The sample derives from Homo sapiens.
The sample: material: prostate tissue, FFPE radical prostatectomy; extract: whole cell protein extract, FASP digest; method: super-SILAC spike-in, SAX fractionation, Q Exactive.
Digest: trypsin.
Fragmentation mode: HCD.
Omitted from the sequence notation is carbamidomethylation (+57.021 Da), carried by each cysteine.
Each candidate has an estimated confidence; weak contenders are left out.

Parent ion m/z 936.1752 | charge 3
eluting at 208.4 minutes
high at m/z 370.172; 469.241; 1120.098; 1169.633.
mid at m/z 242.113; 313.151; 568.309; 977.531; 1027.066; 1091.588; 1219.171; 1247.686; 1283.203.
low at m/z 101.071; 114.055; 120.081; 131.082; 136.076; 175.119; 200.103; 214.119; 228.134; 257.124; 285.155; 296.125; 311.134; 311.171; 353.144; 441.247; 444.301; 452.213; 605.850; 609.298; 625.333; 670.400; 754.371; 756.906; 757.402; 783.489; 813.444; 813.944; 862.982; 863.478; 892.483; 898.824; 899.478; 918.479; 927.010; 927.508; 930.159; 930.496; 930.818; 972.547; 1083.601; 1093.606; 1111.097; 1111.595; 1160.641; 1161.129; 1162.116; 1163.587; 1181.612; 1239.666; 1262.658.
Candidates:
1. [Acetyl]-AQAGVVGEVTQVLCAAGGALELPELRR 99%
Molecular formula: C120H204N36O39S
Monoisotopic mass: 2805.4807 Da
Error: +8.2 ppm
Share of listed intensity explained: 95%
Precursor neutral mass: 2805.504 Da
Order not fixed by the main ion series: C14-A16, G17-E21, P23-E24, L25-R26
Marked peaks:
101.071 → imm Q
114.055 → b1
175.119 → y1
200.103 → QA internal
214.119 → a2
228.134 → QV internal
242.113 → b2
257.124 → QAG internal
285.155 → a3
296.125 → b3-NH3
313.151 → b3
353.144 → b4-NH3
370.172 → b4
441.247 → a5
444.301 → y3
452.213 → b5-NH3
469.241 → b5
568.309 → b6
605.850 → y11 2+
625.333 → b7
670.400 → y5
754.371 → b8
756.906 → y14 2+
757.402 → y14 2+ iso1
783.489 → y6
813.444 → y15 2+
813.944 → y15 2+ iso1
862.982 → y16 2+
863.478 → y16 2+ iso1
927.010 → y17 2+
927.508 → y17 2+ iso1
930.159 → precursor-H2O 3+
930.496 → precursor-NH3 3+
977.531 → y18 2+
1027.066 → y19 2+
1091.588 → y20 2+
1111.097 → y21-H2O 2+
1111.595 → y21-NH3 2+
1120.098 → y21 2+
1161.129 → y22-NH3 2+
1169.633 → y22 2+
1181.612 → b12
1219.171 → y23 2+
1247.686 → y24 2+
1283.203 → y25 2+